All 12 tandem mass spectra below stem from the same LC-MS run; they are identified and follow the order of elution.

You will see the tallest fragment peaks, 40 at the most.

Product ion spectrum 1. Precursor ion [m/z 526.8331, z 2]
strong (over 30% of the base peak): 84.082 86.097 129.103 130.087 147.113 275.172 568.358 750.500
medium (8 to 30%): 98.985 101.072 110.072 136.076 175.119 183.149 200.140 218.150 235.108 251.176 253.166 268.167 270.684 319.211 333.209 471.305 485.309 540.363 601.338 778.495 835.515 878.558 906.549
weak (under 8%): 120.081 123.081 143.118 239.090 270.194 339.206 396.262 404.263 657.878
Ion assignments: 129.103 -> y1-H2O; 147.113 -> y1; 86.097 -> immonium L/I; 84.082 -> immonium K-NH3; 275.172 -> y3; 130.087 -> y1-NH3; 568.358 -> b5; 750.500 -> a7; 218.150 -> y2; 878.558 -> a9; 835.515 -> b8; 485.309 -> y5; 333.209 -> b6++; 540.363 -> a5; 253.166 -> b2-NH3; 778.495 -> b7; 200.140 -> y2-H2O; 906.549 -> b9; 268.167 -> int. GLP; 101.072 -> immonium Q; 270.194 -> b2; 339.206 -> int. PIGA
Possible sequences:
* LRQGLPIGAK (99%)
PTMs: none
Precursor mass error: +1.4 ppm
Protein's organism: Nitrospira moscoviensis

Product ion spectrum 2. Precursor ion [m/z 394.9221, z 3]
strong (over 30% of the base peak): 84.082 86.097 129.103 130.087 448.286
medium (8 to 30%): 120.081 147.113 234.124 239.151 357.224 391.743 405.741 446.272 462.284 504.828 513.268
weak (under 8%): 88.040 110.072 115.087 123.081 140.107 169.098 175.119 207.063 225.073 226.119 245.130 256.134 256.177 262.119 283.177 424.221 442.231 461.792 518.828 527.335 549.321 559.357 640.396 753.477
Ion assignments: 86.097 -> immonium L/I; 84.082 -> immonium K-NH3; 129.103 -> y1-H2O; 130.087 -> y1-NH3; 147.113 -> y1; 462.284 -> b8++; 405.741 -> b7++; 239.151 -> b2-NH3; 120.081 -> immonium F; 256.177 -> b2; 518.828 -> b9++; 549.321 -> b5-NH3; 245.130 -> int. PF
Possible sequences:
* VRPGRPFLIK (90%)
PTMs: none
Precursor mass error: +4.0 ppm
Protein's organism: Nitrospira moscoviensis

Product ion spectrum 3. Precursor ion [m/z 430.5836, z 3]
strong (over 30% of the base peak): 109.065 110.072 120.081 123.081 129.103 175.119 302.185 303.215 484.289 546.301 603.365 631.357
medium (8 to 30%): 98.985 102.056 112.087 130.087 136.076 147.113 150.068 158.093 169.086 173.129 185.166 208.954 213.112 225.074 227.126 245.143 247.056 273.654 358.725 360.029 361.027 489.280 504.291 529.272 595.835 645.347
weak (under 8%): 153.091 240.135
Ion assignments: 546.301 -> y5; 175.119 -> y1; 631.357 -> b5; 120.081 -> immonium F; 484.289 -> b4; 303.215 -> y2; 603.365 -> a5; 489.280 -> y4; 112.087 -> immonium R-NH3; 273.654 -> y5++; 158.093 -> y1-NH3; 185.166 -> a2; 595.835 -> y10++; 529.272 -> y5-NH3; 102.056 -> immonium E; 245.143 -> y4++
Possible sequences:
* VLRDFIGGEKR (99%)
PTMs: none
Precursor mass error: +2.9 ppm
Protein's organism: Nitrospira moscoviensis

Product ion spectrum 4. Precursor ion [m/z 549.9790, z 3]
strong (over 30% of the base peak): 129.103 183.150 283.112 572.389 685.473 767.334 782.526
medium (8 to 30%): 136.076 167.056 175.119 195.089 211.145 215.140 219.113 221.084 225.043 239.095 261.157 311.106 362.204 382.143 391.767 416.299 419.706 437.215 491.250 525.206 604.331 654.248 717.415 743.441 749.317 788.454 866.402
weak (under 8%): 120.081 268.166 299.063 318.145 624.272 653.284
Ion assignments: 572.389 -> y5; 782.526 -> y7; 183.150 -> int. PI-CO; 685.473 -> y6; 767.334 -> b7; 175.119 -> y1; 866.402 -> b8; 391.767 -> y7++; 215.140 -> a2; 219.113 -> b4++; 416.299 -> y3; 195.089 -> int. GH; 437.215 -> b4; 749.317 -> b7-H2O; 211.145 -> int. PI; 268.166 -> int. PIG; 318.145 -> b6-H2O++; 653.284 -> b6
Possible sequences:
* IEGHTDNVPIGVKLR (99%)
PTMs: none
Precursor mass error: +2.9 ppm
Protein's organism: Nitrospira moscoviensis
Probable co-eluting peptide: M(ox)YAIIETGGK [z=2] - 261.157 -> y3; 311.106 -> b2; 362.204 -> y4; 382.143 -> b3; 491.250 -> y5; 604.331 -> y6; 717.415 -> y7; 788.454 -> y8

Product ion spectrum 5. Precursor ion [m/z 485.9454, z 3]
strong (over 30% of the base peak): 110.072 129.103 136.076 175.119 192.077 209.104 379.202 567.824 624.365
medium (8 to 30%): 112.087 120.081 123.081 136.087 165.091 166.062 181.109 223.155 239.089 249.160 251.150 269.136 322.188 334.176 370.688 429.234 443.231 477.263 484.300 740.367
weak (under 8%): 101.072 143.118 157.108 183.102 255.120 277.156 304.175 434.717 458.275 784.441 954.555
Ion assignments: 209.104 -> b2; 110.072 -> immonium H; 624.365 -> y11++; 175.119 -> y1; 567.824 -> y10++; 136.076 -> immonium Y; 181.109 -> a2; 322.188 -> b3; 249.160 -> int. LY-CO; 484.300 -> y4-NH3; 223.155 -> int. HL-CO; 334.176 -> int. LYG; 251.150 -> int. HL; 112.087 -> immonium R-NH3; 784.441 -> y7-NH3; 954.555 -> y9-NH3; 157.108 -> y1-H2O; 304.175 -> b3-H2O; 277.156 -> int. LY
Possible sequences:
* AHLYGLNSVGLRR (90%)
PTMs: none
Precursor mass error: +2.6 ppm
Protein's organism: Nitrospira moscoviensis

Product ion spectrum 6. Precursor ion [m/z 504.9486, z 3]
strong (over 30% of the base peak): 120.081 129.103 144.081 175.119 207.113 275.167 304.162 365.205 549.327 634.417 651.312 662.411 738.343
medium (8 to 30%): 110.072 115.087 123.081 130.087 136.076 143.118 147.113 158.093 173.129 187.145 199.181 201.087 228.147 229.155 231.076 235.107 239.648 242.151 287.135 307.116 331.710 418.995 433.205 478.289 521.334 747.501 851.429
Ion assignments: 738.343 -> y6; 549.327 -> b5; 662.411 -> b6; 175.119 -> y1; 120.081 -> immonium F; 365.205 -> b3; 304.162 -> y2; 275.167 -> b5++; 651.312 -> y5; 634.417 -> a6; 207.113 -> int. SF-CO; 110.072 -> immonium H; 851.429 -> y7; 239.648 -> b4++; 331.710 -> b6++; 478.289 -> b4; 521.334 -> a5; 433.205 -> y3; 287.135 -> y2-NH3; 158.093 -> y1-NH3; 228.147 -> b2; 235.107 -> int. SF; 201.087 -> int. AE
Possible sequences:
* ARHIALISFAEER (99%)
PTMs: none
Precursor mass error: +2.1 ppm
Protein's organism: Nitrospira moscoviensis

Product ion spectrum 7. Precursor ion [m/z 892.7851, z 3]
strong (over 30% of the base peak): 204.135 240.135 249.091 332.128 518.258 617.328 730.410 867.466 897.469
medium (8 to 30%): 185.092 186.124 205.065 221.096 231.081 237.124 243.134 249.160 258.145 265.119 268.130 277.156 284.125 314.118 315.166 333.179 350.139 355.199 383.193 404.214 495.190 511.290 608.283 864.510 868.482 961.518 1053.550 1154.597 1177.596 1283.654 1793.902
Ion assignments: 249.091 -> b2; 204.135 -> y2; 332.128 -> b3-H2O; 518.258 -> y5; 867.466 -> y8; 617.328 -> y6; 240.135 -> int. EK-H2O; 730.410 -> y7; 897.469 -> y16++; 265.119 -> int. TY; 495.190 -> b4-H2O; 284.125 -> int. PAD; 383.193 -> int. PADV; 221.096 -> a2; 315.166 -> y3-H2O; 404.214 -> y4; 231.081 -> b2-H2O; 350.139 -> b3; 185.092 -> b2-CH4SO; 333.179 -> y3; 1283.654 -> y11; 186.124 -> y2-H2O; 1053.550 -> y9; 277.156 -> int. YL; 1793.902 -> y16; 355.199 -> int. EKP; 249.160 -> int. YL-CO; 258.145 -> int. EK; 1154.597 -> y10; 608.283 -> b5-H2O; 961.518 -> y17++; 511.290 -> int. PADVK; 237.124 -> int. TY-CO; 243.134 -> int. LE
Possible sequences:
* M(ox)TTYLEKPADVKETWHLVNAEGK (99%)
PTMs: oxidation on M1
Precursor mass error: +2.6 ppm
Protein's organism: Nitrospira moscoviensis

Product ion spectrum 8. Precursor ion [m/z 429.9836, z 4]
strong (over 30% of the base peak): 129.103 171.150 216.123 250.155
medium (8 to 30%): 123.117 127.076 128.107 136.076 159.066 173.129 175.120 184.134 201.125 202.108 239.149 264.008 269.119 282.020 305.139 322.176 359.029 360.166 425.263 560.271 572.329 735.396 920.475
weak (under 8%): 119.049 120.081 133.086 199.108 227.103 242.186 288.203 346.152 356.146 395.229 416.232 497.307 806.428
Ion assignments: 173.129 -> a2; 572.329 -> y4; 175.120 -> y1; 136.076 -> immonium Y; 920.475 -> y7; 425.263 -> y3; 201.125 -> b2; 735.396 -> y5; 120.081 -> immonium F; 806.428 -> y6; 288.203 -> y2
Possible sequences:
* VTPEEIKNAYFHIR (99%)
PTMs: none
Precursor mass error: +3.4 ppm
Protein's organism: Nitrospira moscoviensis

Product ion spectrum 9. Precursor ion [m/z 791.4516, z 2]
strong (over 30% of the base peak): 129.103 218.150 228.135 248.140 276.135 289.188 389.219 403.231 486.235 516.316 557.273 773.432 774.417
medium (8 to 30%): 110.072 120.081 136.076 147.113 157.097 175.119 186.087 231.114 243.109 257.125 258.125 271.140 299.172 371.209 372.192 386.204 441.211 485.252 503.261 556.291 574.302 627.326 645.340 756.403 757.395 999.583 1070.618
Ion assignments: 129.103 -> a2; 1070.618 -> y11; 147.113 -> y1; 999.583 -> y10; 271.140 -> b3; 157.097 -> b2
Possible sequences:
* GVNQLADAVKATLGPK (90%)
PTMs: none
Precursor mass error: +0.0 ppm
Protein's organism: Nitrospira moscoviensis

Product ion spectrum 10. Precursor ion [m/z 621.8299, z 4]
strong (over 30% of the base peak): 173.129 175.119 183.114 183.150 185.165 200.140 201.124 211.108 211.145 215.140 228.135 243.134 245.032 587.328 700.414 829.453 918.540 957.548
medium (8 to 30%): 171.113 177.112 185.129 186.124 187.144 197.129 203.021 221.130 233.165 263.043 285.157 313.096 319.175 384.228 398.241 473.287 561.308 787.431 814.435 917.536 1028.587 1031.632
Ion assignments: 228.135 -> b2; 175.119 -> y1; 200.140 -> a2; 829.453 -> y7; 700.414 -> y6; 587.328 -> y5; 211.108 -> b2-NH3; 957.548 -> y8; 1028.587 -> y9; 473.287 -> y4
Possible sequences:
* LNLEEMKNNLEQAKELNAQVR (90%)
PTMs: none
Precursor mass error: +4.1 ppm
Protein's organism: Nitrospira moscoviensis

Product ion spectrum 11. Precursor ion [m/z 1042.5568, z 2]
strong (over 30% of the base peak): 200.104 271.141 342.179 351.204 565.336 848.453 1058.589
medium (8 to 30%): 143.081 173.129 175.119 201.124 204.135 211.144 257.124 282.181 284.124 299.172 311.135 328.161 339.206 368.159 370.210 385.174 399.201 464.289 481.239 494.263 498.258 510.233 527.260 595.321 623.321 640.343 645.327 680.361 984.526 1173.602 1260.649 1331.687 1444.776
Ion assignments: 848.453 -> y8; 1058.589 -> y10; 271.141 -> b3; 342.179 -> b4; 351.204 -> y3; 565.336 -> y5; 200.104 -> int. AQ; 284.124 -> int. PAD; 1331.687 -> y13; 1260.649 -> y12; 527.260 -> b6; 1444.776 -> y14; 328.161 -> int. QAQ; 498.258 -> int. PADTL; 282.181 -> int. LPA; 204.135 -> y2; 464.289 -> y4; 385.174 -> int. PADT; 680.361 -> y6; 640.343 -> b7; 257.124 -> int. AQG; 494.263 -> int. PLPAD; 645.327 -> int. PADTLF; 510.233 -> b6-NH3; 399.201 -> int. AQAQ; 211.144 -> int. PL; 370.210 -> int. AQGI; 143.081 -> b2; 299.172 -> int. QGI; 623.321 -> b7-NH3
Possible sequences:
* AAQAQGILASDPLPADTLFGK (98%)
PTMs: none
Precursor mass error: +2.0 ppm
Protein's organism: Nitrospira moscoviensis

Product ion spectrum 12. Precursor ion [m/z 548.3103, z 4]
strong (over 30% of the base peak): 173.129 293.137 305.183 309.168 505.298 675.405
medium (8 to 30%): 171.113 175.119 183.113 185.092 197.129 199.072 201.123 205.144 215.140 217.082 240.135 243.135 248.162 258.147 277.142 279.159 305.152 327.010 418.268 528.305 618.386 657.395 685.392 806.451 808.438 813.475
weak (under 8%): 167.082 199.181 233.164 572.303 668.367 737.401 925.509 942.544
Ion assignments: 675.405 -> y7; 505.298 -> y5; 305.183 -> y3; 418.268 -> y4; 685.392 -> b6; 201.123 -> y4-NH3++; 248.162 -> y2; 171.113 -> int. GL; 806.451 -> y8; 243.135 -> int. EI; 215.140 -> int. EI-CO; 240.135 -> int. KE-H2O; 618.386 -> y6; 258.147 -> int. KE; 199.072 -> int. SE-H2O; 657.395 -> y7-H2O; 217.082 -> int. SE; 528.305 -> b9++; 572.303 -> b5; 668.367 -> b6-NH3; 925.509 -> b8-NH3
Possible sequences:
* KSLNEIKEILSEMGLSLGTK (99%)
PTMs: none
Precursor mass error: +6.6 ppm
Protein's organism: Nitrospira moscoviensis

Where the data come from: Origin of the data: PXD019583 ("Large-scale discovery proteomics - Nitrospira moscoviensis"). The specimen is from Nitrospira moscoviensis. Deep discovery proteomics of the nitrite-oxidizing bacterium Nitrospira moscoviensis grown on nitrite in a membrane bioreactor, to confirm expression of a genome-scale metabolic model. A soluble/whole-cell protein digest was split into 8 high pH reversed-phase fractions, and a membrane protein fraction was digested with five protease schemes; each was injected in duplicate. Conditions of this sample: strain: M-1; genome: NZ_CP011801.1; material: cells; medium: NOB mineral salts medium with nitrite; setting: membrane bioreactor, steady state; extract: membrane protein fraction (DDM solubilised). The digest was prepared with trypsin. Instrument of acquisition: Q Exactive.